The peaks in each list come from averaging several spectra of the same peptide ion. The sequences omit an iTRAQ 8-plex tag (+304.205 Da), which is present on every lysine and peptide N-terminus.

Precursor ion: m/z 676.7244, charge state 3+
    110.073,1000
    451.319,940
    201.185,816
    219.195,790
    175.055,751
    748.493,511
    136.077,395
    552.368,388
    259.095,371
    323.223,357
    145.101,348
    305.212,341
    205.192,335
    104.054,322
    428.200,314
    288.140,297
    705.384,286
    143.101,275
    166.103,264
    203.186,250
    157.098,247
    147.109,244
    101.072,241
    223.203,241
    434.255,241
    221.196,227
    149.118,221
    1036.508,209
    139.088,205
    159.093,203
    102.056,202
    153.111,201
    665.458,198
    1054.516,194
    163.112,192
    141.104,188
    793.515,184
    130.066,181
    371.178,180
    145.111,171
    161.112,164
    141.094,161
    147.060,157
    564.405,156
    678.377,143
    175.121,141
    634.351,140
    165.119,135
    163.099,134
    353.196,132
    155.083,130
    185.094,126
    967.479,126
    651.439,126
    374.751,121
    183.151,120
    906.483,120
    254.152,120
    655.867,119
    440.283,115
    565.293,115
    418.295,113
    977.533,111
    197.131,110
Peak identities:
mz,ion
101.072,imm. Q
305.212,cleaved tag
374.751,y4^2
451.319,y1
564.405,y2
634.351,b3
651.439,y3
705.384,b4
748.493,y4
967.479,b6
1036.508,b7-18
1054.516,b7
Top candidate: SNQAFDSLIPSLK
Certainty: 99%
Elemental formula: C77[13C]14H150N22[15N]2O27 | Theoretical neutral mass: 2027.1513 Da | Bonds covered: 8 of 12 | Protein's organism: Escherichia coli

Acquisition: organism=Escherichia coli. Fragment ions were generated by HCD.